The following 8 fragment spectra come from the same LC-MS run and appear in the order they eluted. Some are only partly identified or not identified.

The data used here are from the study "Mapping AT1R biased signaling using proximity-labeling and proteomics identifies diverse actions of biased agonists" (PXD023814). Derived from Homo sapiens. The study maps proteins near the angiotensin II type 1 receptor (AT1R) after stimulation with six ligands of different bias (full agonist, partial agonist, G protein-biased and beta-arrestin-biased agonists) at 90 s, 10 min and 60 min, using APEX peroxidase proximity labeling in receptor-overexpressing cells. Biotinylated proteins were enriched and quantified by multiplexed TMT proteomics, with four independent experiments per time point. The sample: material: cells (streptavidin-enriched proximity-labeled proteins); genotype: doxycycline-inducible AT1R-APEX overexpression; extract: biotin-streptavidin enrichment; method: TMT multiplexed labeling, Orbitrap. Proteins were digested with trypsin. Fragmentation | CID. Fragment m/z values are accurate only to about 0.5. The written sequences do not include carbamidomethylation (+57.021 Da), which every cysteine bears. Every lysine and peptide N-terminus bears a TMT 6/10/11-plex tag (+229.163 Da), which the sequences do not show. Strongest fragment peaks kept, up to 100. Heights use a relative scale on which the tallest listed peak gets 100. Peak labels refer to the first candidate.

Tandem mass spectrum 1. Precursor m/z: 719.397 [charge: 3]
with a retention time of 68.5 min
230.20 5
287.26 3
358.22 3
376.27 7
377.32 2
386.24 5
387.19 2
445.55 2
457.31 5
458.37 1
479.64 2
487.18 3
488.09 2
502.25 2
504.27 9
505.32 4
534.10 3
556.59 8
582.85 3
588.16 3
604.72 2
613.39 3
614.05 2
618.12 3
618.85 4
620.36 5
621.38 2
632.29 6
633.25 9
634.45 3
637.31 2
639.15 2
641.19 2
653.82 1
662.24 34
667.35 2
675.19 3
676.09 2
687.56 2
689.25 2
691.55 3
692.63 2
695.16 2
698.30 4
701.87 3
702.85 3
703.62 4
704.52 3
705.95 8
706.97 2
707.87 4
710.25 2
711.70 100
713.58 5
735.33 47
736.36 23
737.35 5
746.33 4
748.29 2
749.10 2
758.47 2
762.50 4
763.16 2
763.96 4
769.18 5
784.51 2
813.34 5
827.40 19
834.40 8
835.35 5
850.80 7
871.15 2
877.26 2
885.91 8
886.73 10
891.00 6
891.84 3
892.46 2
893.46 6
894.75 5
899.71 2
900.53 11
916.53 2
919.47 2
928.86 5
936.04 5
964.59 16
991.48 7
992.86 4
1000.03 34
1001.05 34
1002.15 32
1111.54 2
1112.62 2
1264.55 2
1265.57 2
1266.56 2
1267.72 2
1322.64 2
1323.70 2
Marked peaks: nothing assigned
Putative peptide: no reliable match

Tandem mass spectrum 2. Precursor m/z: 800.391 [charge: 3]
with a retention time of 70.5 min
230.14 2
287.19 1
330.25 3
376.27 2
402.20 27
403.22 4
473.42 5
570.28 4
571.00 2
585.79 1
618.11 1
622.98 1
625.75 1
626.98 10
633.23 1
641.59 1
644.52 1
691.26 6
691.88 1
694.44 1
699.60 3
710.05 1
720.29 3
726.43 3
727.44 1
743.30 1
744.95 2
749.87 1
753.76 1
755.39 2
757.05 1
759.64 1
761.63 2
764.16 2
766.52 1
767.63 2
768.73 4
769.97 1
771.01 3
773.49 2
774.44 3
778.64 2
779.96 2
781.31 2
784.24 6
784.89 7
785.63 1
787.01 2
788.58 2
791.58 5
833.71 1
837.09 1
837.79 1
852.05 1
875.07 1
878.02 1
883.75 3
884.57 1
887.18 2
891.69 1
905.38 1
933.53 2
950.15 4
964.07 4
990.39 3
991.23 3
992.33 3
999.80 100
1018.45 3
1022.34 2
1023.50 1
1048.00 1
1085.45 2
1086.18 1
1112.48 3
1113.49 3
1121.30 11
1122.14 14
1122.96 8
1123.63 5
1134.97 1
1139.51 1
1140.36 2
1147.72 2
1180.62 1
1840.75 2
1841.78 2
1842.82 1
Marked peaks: nothing assigned
Putative peptide: no peptide assigned

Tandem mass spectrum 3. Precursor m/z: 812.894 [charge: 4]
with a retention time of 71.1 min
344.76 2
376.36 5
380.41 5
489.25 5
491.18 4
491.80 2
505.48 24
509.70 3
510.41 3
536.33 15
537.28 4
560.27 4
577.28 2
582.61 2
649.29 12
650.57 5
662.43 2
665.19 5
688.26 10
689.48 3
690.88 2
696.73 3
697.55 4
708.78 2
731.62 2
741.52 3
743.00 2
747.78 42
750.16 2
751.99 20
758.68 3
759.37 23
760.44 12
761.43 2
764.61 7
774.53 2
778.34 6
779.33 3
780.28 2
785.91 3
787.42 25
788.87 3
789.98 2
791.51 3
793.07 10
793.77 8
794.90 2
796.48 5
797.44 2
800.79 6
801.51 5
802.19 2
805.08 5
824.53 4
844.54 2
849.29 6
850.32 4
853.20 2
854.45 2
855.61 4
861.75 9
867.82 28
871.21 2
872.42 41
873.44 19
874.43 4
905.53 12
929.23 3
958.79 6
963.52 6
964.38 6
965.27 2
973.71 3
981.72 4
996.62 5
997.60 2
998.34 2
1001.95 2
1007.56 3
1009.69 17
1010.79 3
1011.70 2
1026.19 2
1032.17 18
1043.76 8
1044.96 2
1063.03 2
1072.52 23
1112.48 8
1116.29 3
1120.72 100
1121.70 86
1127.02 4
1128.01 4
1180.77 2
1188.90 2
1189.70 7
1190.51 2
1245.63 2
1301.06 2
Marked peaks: y1 +K at 376.36, y2 +C at 536.33, y3 +L at 649.29, y4 +E at 778.34, y5 +A at 849.29, y6 +F at 996.62, y12 2+ at 861.75, y14 2+ +GF at 963.52, y17 2+ +PGC at 1120.72, y18 3+ +H at 793.07, y19 2+ +I at 1245.63, b3 +TSA at 489.25, b4 +A at 560.27, b5 +Q at 688.26, b6 +A at 759.37, b7 +I at 872.42, b8 +H at 1009.69, b8 2+ at 505.48, y2 isotope at 537.28, b6 isotope at 760.44, y4 isotope at 779.33, y5 isotope at 850.32, b7 isotope at 873.44, y6 isotope at 997.60, b8 isotope at 1010.79
Putative peptide: TSAAQAIHPGCGFLSENMEFAELCK + a sodium ion in place of a proton (+21.982 Da) (site open) - 90%

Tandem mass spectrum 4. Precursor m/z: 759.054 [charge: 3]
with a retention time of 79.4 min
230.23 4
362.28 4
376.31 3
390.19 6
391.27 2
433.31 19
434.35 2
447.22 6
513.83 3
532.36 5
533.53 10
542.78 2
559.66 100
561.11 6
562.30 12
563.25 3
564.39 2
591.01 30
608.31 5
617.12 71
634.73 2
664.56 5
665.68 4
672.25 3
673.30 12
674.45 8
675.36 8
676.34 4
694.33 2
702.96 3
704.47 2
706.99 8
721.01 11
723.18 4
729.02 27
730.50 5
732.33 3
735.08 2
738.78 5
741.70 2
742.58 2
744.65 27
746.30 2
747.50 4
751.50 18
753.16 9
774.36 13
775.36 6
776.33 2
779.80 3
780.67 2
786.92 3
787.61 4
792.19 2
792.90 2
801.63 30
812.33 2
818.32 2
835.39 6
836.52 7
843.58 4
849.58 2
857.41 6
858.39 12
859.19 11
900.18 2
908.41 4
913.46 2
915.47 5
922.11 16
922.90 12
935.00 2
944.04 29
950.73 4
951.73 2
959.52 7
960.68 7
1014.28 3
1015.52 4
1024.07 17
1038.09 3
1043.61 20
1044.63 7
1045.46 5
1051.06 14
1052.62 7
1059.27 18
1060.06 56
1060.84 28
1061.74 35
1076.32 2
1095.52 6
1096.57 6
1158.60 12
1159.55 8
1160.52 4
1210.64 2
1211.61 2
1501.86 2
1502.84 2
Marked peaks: y1 +K at 376.31, y2 +G at 433.31, y3 +E at 562.30, y4 +L at 675.36, y5 +C at 835.39, y7 +FL at 1095.52, y8 2+ +D(na) at 617.12, y10 2+ +GD at 702.96, y11 2+ +P at 751.50, y12 2+ +T at 801.63, y13 2+ +L at 858.39, b1 +C at 390.19, b2 +G at 447.22, b4 +IL at 673.30, b5 +T at 774.36, b8 +PGD at 1043.61, b9 2+ +D(na) at 591.01, b11 2+ +FL at 721.01, b13 2+ +CL at 857.41, b14 2+ +E at 922.11, a3 at 532.36, prec-H2O 3+ at 753.16, b1 isotope at 391.27, y2 isotope at 434.35, y3 isotope at 563.25, y4 isotope at 676.34, b5 isotope at 775.36, b8 isotope at 1044.63, y7 isotope at 1096.57
Putative peptide: CGILTPGDDFLCLEGK + a sodium ion in place of a proton (+21.982 Da) (site open) - 90%

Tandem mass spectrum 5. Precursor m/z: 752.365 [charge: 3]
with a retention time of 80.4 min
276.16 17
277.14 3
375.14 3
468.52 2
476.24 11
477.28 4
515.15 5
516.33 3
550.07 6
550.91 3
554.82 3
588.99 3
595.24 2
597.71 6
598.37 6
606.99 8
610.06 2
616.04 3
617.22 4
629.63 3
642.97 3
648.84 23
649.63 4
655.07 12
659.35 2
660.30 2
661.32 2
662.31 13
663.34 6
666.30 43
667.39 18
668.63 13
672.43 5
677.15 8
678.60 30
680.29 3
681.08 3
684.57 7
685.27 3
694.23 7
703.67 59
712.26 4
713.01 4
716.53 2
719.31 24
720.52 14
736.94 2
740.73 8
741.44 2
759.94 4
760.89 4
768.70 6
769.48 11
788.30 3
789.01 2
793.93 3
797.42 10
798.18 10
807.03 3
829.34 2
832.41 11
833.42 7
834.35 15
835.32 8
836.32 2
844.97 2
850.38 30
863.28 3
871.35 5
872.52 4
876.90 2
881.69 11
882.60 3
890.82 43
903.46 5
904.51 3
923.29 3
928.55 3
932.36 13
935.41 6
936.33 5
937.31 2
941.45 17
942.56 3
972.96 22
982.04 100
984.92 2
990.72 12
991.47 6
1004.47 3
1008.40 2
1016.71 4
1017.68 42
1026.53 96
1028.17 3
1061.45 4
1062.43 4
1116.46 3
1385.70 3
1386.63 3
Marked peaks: y2 +AW at 276.16, y3 +V at 375.14, y4 +T at 476.24, y5 +W at 662.31, y6 +G at 719.31, y7 +L at 832.41, y8 +A at 903.46, y9 +T at 1004.47, y10 +G at 1061.45, b3 +YDS at 595.24, b4 +A at 666.30, b6 +PA at 834.35, b7 +T at 935.41, b10 2+ +DGS at 597.71, b12 2+ +GT at 677.15, b13 2+ +A at 712.26, b15 2+ +LG at 797.42, b16 2+ +W at 890.82, b17 2+ +T at 941.45, b18 2+ +V at 990.72, b13-H2O 2+ at 703.67, b16-H2O 2+ at 881.69, y4 isotope at 477.28, y5 isotope at 663.34, b4 isotope at 667.39, y7 isotope at 833.42, b6 isotope at 835.32, y8 isotope at 904.51
Putative peptide: YDSAPATDGSGTALGWTVAW - 90%
Mods: only the fixed ones; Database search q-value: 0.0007; Order not shown by the fragments: Y1-S3, P5-A6, D8-S10, A19-W20

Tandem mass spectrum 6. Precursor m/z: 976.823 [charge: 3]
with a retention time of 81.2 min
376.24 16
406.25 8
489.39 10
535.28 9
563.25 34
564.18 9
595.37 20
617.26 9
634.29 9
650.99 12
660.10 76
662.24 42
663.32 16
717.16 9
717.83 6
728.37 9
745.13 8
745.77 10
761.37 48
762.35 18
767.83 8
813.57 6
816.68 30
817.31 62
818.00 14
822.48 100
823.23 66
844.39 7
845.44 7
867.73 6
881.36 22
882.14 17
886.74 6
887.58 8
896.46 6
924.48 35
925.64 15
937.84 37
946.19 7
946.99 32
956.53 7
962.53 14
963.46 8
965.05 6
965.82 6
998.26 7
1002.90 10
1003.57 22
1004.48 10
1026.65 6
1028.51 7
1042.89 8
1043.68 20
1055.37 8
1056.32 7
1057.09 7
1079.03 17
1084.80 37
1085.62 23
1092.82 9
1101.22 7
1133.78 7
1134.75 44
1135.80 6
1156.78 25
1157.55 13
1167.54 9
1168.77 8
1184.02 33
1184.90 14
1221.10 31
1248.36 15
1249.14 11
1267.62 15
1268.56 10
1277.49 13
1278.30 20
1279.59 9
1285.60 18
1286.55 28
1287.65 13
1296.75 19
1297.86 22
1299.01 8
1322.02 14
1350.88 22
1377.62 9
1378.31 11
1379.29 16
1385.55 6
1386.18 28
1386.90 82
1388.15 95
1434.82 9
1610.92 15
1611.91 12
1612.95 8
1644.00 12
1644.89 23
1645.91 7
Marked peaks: y1 +K at 376.24, y2 +L at 489.39, y3 +Q at 617.26, y5 +VQ at 844.39, y7 +YC at 1167.54, y8 +E at 1296.75, y11 2+ +PID(na) at 822.48, y13 2+ +TE at 937.84, y14 2+ +M at 1002.90, y15 2+ +Y at 1084.80, y17 2+ +VV at 1184.02, y18 2+ +E at 1248.36, y19 2+ +F at 1322.02, b3 +GFE at 563.25, b4 +V at 662.24, b5 +V at 761.37, b6 +Y at 924.48, b7 +M at 1055.37, b9 +TE at 1285.60, b12 2+ +PID(na) at 817.31, b13 2+ +E at 881.36, b15 2+ +YC at 1042.89, b17 2+ +VQ at 1156.78, y4-NH3 at 728.37, y8-NH3 at 1279.59, b9-H2O at 1267.62, a2 at 406.25, a3 at 535.28, a4 at 634.29, a6 at 896.46, b3 isotope at 564.18, b4 isotope at 663.32, b5 isotope at 762.35, b6 isotope at 925.64, b9-H2O isotope at 1268.56
Putative peptide: GFEVVYMTEPIDEYCVQQLK with a sodium ion in place of a proton (+21.982 Da) (unlocalised) - 90%

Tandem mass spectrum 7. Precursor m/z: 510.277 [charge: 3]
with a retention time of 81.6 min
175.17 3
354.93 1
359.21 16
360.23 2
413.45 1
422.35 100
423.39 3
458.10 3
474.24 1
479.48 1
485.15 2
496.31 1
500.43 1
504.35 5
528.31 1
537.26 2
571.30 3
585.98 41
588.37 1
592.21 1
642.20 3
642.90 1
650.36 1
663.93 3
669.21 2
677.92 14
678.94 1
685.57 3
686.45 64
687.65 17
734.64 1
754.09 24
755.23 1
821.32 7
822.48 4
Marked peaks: y1 +R at 175.17, y7 2+ at 422.35, b2 +EV at 458.10, b3 +L at 571.30, b4 +D at 686.45, b9 2+ at 642.20, b10 2+ +A at 677.92, y3 or b1 at 359.21, y10 2+ or b8 2+ at 585.98, prec-H2O 3+ at 504.35
Putative peptide: EVLDSFLDLAR with a sodium ion in place of a proton (+21.982 Da) (unlocalised) - 90%

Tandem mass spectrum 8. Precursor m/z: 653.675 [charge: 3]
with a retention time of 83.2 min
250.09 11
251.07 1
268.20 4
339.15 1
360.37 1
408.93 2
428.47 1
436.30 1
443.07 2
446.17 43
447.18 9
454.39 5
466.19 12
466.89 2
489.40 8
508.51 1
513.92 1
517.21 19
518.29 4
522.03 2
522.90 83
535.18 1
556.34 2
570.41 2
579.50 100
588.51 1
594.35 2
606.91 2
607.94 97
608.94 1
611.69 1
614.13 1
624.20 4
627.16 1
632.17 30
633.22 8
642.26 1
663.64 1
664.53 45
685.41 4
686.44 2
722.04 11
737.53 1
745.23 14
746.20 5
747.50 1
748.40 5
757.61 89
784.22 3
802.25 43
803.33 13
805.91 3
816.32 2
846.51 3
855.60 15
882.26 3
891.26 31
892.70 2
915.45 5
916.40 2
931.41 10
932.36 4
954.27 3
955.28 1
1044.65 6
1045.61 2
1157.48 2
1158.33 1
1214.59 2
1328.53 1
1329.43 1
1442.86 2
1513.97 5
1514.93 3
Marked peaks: y2 +AC at 250.09, y4 +PV at 446.17, y5 +A at 517.21, y6 +D at 632.17, y7 +L at 745.23, y8 +G at 802.25, y9 +L at 915.45, b3 +STA at 489.40, b5 +PV at 685.41, b6 +M at 816.32, b7 +D at 931.41, b7 2+ at 466.19, b8 +L at 1044.65, b8 2+ at 522.90, b9 +L at 1157.48, b9 2+ at 579.50, b10 +G at 1214.59, b10 2+ at 607.94, b11 2+ +L at 664.53, b12 2+ +D at 722.04, b13 +A at 1513.97, b13 2+ at 757.61, b14 2+ +P at 805.91, b15 2+ +V at 855.60, b16 2+ +A at 891.26, b9-H2O 2+ at 570.41, b13-H2O 2+ at 748.40, b15-H2O 2+ at 846.51, y4 isotope at 447.18, y5 isotope at 518.29, y6 isotope at 633.22, b5 isotope at 686.44, y7 isotope at 746.20, y8 isotope at 803.33, y9 isotope at 916.40, b7 isotope at 932.36, b8 isotope at 1045.61, b9 isotope at 1158.33, b13 isotope at 1514.93
Putative peptide: STAPVMDLLGLDAPVAC - 99%
Mods: only the fixed ones; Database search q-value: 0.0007; Order not shown by the fragments: S1-A3, P4-V5